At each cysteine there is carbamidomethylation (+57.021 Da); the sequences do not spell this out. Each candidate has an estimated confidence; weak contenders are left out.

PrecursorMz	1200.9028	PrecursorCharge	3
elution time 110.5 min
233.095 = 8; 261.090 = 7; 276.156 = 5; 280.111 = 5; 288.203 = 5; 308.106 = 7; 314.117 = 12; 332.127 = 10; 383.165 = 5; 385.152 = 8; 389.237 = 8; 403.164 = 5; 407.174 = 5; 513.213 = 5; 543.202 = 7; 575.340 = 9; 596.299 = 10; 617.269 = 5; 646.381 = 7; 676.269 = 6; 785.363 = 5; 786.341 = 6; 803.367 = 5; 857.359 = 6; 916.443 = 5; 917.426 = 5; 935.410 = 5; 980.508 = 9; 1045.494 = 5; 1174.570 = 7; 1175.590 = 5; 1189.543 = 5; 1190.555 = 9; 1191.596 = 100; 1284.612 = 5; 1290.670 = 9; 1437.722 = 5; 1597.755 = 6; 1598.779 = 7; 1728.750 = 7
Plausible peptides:
#1 EMAAQYGLAVADKPDSQDICFVPNGNYASVIEK (prob. 90%)
Mods: only the fixed ones
Elemental formula: C157H242N40O53S2
Mass error: -1.3 ppm
Matched intensity: 77%
From protein: tRNA-specific 2-thiouridylase MnmA (mnmA, Q5LST9)
Position in protein: 192-224
Stretches of unproven order: E1-M2, Q5-I19, P23-N24, G25-Y27, S29-V30, E32-K33
Peaks accounted for: a2 = 233.095, b2 = 261.090, y2 = 276.156, internal-CF-CO = 280.111, internal-CF = 308.106, b3-H2O = 314.117, b3 = 332.127, internal-PNGN = 383.165, b4-H2O = 385.152, y3 = 389.237, b4 = 403.164, internal-CFV = 407.174, b5-H2O = 513.213, internal-PDSQD = 543.202, y5 = 575.340, y11(2+) = 596.299, internal-PNGNYA = 617.269, y6 = 646.381, b6-H2O = 676.269, b9-H2O = 917.426, y9 = 980.508, y11-NH3 = 1174.570, y11 = 1191.596, y12 = 1290.670, y13 = 1437.722, y14 = 1597.755

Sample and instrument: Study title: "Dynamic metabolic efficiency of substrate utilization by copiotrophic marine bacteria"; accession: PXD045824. Species listed for the study: Alteromonas macleodii and Ruegeria pomeroyi DSS-3. Conditions of this sample: strain: DSS-3; material: cells; medium: acetate. Proteins were digested with trypsin. Acquired on Orbitrap Fusion.